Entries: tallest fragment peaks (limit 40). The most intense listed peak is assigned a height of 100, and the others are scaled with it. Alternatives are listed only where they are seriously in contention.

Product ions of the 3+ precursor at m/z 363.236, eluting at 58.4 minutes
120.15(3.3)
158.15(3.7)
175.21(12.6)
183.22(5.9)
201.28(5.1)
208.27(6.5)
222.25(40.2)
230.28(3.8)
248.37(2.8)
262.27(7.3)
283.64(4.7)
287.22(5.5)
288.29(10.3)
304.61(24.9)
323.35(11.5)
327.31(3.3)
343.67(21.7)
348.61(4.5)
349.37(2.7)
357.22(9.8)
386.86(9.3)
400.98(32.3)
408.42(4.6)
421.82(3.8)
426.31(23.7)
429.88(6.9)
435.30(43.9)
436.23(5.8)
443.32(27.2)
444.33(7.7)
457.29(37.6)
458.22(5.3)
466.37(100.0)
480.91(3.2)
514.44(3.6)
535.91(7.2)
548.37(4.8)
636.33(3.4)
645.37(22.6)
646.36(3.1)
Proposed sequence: [TMT6plex]-GRPIFLR
ID confidence: very strong
Modified residues: a TMT 6/10/11-plex tag on the N-terminus
Share of listed intensity explained: 57%
Bonds covered: 6 of 6
Neutral mass: 1086.686 Da
Order not shown by the fragments: none
Assigned peaks: y3 (435.30), b2++ (222.25), b6++ (457.29), b5++ (400.98), b2 (443.32), b2-NH3 (426.31), y5 (645.37), y1 (175.21), y5++ (323.35), y2 (288.29), precursor-H2O+++ (357.22), b2 13C (444.33), y3 13C (436.23), b1 (287.22), y4 (548.37), y1-NH3 (158.15), immonium F (120.15), b4++ (327.31), y5 13C (646.36)

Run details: Sample species: Paratrimastix pyriformis. Experimental condition: material: cells; tmt channels: differential centrifugation subcellular fractions (LOPIT). Proteolytic enzyme: trypsin. These are CID spectra acquired on Orbitrap Fusion. Expect fragment mass errors of up to 0.5 m/z.